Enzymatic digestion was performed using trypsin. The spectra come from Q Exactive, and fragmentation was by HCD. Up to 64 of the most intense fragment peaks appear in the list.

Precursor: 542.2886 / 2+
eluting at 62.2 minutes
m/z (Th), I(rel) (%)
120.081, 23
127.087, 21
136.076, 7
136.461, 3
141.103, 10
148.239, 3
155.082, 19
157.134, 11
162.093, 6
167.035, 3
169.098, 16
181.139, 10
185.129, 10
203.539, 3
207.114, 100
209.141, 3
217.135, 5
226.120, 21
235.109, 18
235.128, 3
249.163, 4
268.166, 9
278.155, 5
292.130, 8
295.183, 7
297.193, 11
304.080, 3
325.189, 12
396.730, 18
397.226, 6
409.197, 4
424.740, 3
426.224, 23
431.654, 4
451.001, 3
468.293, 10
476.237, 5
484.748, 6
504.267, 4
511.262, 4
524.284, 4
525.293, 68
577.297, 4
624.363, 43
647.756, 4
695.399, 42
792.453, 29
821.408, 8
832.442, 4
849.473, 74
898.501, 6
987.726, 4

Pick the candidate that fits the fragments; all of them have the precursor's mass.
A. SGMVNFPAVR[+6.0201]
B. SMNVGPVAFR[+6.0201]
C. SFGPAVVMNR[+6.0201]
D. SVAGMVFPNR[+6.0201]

Option C. The counts of b and y ions that match are 1 for A, 1 for B, 11 for C and 2 for D.

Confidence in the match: very high
Ions assigned: 120.081 -> imm F; 127.087 -> GP-CO internal; 141.103 -> PA-CO internal; 155.082 -> GP internal; 169.098 -> PA internal; 181.139 -> y1; 207.114 -> a2; 226.120 -> GPA internal; 235.109 -> b2; 268.166 -> PAV internal; 278.155 -> y2-NH3; 292.130 -> b3; 295.183 -> y2; 325.189 -> GPAV internal; 396.730 -> y7²⁺; 409.197 -> y3-NH3; 426.224 -> y3; 525.293 -> y4; 624.363 -> y5; 695.399 -> y6; 792.453 -> y7; 832.442 -> y8-NH3; 849.473 -> y8